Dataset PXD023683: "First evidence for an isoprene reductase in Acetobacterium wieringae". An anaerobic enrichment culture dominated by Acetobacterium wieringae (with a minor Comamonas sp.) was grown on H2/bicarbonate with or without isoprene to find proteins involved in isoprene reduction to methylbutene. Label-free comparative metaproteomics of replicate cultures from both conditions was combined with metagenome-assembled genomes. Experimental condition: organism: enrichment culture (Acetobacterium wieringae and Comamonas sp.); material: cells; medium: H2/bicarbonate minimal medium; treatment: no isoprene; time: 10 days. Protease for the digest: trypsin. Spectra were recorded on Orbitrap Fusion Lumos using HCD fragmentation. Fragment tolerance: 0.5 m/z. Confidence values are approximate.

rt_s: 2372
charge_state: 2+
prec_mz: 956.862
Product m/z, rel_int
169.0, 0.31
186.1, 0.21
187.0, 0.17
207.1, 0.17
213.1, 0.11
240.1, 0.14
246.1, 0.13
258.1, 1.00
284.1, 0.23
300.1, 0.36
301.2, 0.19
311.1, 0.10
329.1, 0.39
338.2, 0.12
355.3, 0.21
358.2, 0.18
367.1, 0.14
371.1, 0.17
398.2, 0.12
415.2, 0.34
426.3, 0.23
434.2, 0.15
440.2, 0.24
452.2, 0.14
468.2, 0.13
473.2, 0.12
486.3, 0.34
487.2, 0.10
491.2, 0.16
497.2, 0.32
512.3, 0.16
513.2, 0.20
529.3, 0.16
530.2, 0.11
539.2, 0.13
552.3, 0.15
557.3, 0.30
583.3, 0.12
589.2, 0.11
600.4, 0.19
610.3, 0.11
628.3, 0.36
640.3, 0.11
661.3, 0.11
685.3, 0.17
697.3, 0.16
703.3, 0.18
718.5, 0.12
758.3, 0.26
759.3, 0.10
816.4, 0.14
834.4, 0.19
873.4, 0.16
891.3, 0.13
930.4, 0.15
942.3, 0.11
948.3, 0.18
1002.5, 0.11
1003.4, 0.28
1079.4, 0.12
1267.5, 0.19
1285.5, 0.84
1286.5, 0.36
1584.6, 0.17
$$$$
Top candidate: ADAAPAMPDMGGMGGMGGMGM
P(correct): 0.99
Elemental formula: C74H121N21O26S6
Explained intensity: 45%
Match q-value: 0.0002
Observed mass: 1911.709 Da
Order not fixed by the main ion series: A1-A3, P8-M10, G11-M13, G20-M21
Identified fragments:
| m/z | ion |
|---|---|
| 258.1 | b3+ |
| 1285.5 | y14+ |
| 329.1 | b4+ |
| 1286.5 | y14+ isotope |
| 628.3 | b7+ |
| 497.2 | b6+ |
| 169.0 | b2-H2O+ |
| 426.3 | b5+ |
| 1267.5 | y14-H2O+ |
| 600.4 | a7+ |
| 1584.6 | y17+ |
| 207.1 | y2+ |
| 697.3 | y8+ |
| 434.2 | y5-H2O+ |
| 452.2 | y5+ |
| 240.1 | b3-H2O+ |
| 338.2 | y3+ |
| 398.2 | a5+ |
| 583.3 | y6+ |
| 610.3 | b7-H2O+ |
| 942.3 | y11+ |
| 640.3 | y7+ |
| 311.1 | b4-H2O+ |